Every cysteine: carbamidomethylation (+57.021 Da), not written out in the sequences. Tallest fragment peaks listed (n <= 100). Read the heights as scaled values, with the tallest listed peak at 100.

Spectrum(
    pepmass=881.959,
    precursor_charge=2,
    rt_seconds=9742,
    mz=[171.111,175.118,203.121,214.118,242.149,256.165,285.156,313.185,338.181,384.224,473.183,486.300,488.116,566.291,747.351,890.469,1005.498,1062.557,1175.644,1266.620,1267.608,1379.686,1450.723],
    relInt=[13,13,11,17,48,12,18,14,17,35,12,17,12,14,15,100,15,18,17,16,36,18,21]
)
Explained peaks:
175.118 → y1
338.181 → y2
566.291 → y4
890.469 → y7
1005.498 → y8
1379.686 → y11
1450.723 → y12
171.111 → b2
242.149 → b3
313.185 → b4
384.224 → b5
214.118 → internal AAA
256.165 → internal AAL
Sequence: AVAAALFNDPNLVEYR
Assignment confidence: 99%
Chemical formula: C80H123N21O24 | Calculated monoisotopic mass: 1761.9050 Da | Explained intensity: 66% | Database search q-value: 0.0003 | Neutral mass: 1761.903 Da

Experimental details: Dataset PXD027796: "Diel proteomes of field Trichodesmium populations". Conditions of this sample: organism: Trichodesmium; material: colonies of mixed morphology; setting: open ocean surface, subtropical Atlantic; extract: SDS protein extract, tryptic digest. Proteins were cut into peptides with trypsin. Instrument = Q Exactive HF.